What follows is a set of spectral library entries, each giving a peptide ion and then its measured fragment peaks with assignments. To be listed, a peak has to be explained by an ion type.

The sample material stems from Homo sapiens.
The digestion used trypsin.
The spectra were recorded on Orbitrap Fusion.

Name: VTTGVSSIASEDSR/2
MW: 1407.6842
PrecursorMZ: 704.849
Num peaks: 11
173.129 18 a2
183.113 12 b2-H2O
262.151 24 y2
331.200 15 a4
359.191 14 b4
664.293 43 y6
777.379 25 y7
864.400 23 y8
933.423 15 y9-H2O
951.443 100 y9
1107.526 18 y11
Estimated confidence: firm